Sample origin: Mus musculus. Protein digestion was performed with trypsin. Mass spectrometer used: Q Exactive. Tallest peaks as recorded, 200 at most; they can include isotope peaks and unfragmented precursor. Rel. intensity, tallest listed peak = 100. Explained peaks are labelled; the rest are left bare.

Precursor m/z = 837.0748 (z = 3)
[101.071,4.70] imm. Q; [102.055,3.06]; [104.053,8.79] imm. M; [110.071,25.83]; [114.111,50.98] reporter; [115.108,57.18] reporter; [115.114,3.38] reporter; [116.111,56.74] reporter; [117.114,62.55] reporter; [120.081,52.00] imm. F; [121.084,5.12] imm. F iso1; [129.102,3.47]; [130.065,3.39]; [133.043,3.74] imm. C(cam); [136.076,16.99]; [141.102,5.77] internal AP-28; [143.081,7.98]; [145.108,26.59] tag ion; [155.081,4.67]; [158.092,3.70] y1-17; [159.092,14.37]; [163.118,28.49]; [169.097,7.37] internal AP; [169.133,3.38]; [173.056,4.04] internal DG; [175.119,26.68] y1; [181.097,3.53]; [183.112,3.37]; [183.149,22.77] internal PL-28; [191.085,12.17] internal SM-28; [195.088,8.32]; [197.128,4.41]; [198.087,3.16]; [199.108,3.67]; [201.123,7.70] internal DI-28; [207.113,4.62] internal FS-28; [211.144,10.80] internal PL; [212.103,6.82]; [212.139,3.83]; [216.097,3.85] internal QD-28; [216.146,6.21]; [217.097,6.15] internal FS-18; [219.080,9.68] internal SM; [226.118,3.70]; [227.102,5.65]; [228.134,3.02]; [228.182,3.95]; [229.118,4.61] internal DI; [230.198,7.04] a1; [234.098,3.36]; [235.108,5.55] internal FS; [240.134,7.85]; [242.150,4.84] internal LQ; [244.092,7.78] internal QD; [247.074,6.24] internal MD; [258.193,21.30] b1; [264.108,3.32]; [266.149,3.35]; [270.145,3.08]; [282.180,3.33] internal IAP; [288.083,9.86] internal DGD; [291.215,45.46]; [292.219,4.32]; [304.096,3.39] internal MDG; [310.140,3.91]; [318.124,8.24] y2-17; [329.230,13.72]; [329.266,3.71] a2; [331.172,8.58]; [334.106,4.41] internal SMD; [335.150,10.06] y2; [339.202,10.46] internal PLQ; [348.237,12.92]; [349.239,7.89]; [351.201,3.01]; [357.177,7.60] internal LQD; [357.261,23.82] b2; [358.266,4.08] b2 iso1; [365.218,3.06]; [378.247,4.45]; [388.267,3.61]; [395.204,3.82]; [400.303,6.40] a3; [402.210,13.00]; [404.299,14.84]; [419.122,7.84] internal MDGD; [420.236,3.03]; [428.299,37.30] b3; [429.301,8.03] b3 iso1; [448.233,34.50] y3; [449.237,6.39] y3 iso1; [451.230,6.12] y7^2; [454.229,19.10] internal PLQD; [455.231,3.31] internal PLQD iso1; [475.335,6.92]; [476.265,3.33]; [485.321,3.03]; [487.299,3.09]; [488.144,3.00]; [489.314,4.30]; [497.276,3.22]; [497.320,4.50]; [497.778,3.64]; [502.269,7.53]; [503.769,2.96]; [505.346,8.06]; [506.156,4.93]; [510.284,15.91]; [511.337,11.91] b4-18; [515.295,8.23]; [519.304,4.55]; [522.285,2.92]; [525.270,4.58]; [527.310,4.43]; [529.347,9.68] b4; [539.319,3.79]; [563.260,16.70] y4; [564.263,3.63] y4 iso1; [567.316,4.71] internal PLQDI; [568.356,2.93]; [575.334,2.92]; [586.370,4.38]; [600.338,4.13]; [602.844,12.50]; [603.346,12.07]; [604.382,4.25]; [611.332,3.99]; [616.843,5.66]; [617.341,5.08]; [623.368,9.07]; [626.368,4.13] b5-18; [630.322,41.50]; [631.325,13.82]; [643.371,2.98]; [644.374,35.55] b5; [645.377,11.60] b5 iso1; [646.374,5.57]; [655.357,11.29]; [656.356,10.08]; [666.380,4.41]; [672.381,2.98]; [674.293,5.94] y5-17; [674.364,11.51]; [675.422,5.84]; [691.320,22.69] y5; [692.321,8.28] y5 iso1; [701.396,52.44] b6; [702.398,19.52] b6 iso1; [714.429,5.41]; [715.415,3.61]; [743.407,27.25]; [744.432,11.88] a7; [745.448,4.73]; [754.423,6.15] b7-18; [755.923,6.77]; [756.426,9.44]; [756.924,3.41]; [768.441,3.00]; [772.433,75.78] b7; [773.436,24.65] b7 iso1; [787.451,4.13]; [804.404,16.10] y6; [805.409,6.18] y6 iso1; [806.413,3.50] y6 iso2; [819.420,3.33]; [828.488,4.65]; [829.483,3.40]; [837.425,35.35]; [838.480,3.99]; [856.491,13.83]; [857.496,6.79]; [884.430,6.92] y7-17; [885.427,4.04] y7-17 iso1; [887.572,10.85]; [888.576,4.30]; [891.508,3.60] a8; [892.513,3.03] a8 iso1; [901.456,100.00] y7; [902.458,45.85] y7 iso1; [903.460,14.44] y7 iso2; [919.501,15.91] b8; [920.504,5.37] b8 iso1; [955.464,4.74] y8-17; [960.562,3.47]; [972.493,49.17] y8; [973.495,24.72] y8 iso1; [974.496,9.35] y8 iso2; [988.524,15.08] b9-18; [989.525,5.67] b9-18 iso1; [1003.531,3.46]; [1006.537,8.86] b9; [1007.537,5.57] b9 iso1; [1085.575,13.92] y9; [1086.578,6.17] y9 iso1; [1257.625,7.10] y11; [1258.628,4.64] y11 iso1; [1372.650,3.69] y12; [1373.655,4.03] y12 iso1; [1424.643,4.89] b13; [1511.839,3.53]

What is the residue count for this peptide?
Residue count: 22.

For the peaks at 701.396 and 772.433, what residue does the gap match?
Measured gap 71.037 versus residue mass 71.037: a match to alanine (A).

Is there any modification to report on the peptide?
Yes, this peptide has an iTRAQ 4-plex tag on the N-terminus and carbamidomethylation on C21.

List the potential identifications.
(itraq4)-LVATDGAFSMDGDIAPLQDIC(cam)R
Confidence: secure

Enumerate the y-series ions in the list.
y1, y2, y3, y4, y5, y6, y7, y8, y9, y11 and y12.

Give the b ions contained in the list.
b1, b2, b3, b4, b5, b6, b7, b8, b9 and b13.

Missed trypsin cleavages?
The peptide contains none.